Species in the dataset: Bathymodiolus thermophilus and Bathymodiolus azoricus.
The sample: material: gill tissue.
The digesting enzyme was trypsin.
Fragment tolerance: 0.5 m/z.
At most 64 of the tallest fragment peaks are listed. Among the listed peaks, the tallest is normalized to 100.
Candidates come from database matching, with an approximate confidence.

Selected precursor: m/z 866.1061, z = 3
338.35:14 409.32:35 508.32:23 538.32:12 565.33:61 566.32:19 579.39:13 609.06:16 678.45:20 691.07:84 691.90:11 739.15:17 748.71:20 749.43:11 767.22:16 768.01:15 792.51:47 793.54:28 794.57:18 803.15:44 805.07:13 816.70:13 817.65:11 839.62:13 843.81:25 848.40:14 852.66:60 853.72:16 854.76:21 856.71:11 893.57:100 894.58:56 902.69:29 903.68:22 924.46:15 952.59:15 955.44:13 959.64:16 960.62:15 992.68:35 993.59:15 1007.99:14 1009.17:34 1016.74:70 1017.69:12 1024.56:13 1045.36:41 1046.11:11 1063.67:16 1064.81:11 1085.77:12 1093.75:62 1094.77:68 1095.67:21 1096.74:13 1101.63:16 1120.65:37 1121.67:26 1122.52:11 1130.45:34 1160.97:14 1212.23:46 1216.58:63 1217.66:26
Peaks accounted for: y2 +YR at 338.35, y3 +A at 409.32, y4 +V at 508.32, y5 +G at 565.33, y6 +L at 678.45, y7 +N at 792.51, y8 +T at 893.57, y9 +V at 992.68, y10 +A at 1063.67, y11 +G at 1120.65, y13^2 +PY at 691.07, y14^2 +D at 748.71, y18^2 at 924.46, y22^2 at 1160.97, b6 at 749.43, b10 at 1101.63, b11 +D at 1216.58, b11^2 at 609.06, b13^2 +PY at 739.15, b15^2 +GA at 803.15, b16^2 +V at 852.66, b19^2 +TNL at 1016.74, b21^2 +GV at 1094.77, b22^2 +A at 1130.45, b21-H2O^2 at 1085.77, b20^2 or y20^2 at 1045.36, y5 13C at 566.32, y7 13C at 793.54, y8 13C at 894.58, y9 13C at 993.59, y10 13C at 1064.81, y11 13C at 1121.67, b11 13C at 1217.66
Candidate: FEETNKPIAADPYGAVTNLGVAYR (prob. 0.99)
Mods: none
Chemical formula: C117H178N30O37
Error: -0.2 ppm
Intensity explained: 67%
Residues the ladder does not order: F1-E2, E3-K6, P7-A10, P12-Y13, Y23-R24